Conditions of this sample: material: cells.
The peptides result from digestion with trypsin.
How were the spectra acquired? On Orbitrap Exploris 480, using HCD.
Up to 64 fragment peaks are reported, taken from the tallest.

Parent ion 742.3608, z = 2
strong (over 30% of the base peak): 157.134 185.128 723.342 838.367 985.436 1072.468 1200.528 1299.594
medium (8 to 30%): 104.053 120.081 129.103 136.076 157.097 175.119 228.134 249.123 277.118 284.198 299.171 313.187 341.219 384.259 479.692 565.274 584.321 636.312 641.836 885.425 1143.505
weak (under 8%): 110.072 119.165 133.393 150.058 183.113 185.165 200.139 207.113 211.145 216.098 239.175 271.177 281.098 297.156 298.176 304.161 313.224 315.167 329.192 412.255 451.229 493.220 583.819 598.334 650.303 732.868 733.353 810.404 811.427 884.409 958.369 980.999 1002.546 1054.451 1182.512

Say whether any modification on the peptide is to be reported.
Negative.

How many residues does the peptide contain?
14 residues long.

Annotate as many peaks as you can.
120.081: imm F
129.103: int. VG-CO
157.097: int. VG
157.134: a(2)
175.119: y(1)
185.128: b(2)
216.098: int. GAS
228.134: int. VGA
249.123: int. FE-CO
277.118: int. FE
284.198: b(3)
304.161: y(2)
313.224: a(4)
315.167: int. VGAS
341.219: b(4)
384.259: a(5)
412.255: b(5)
451.229: y(3)
493.220: y(8)++
565.274: y(4)
636.312: y(5)
650.303: y(12)++
723.342: y(6)
733.353: precursor-H2O++
838.367: y(7)
985.436: y(8)
1054.451: y(9)-H2O
1072.468: y(9)
1143.505: y(10)
1182.512: y(11)-H2O
1200.528: y(11)
1299.594: y(12)

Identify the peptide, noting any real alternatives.
AIVGASFDSANFER
Confidence: almost certain
Close rivals: none

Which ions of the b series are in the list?
b2, b3, b4 and b5.

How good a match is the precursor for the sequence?
Compared with the calculated m/z (742.3624), the error amounts to -2.2 ppm.

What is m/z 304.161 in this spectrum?
You are looking at y(2) at m/z 304.161, which corresponds to the last 2 residues (ER), charge 1+.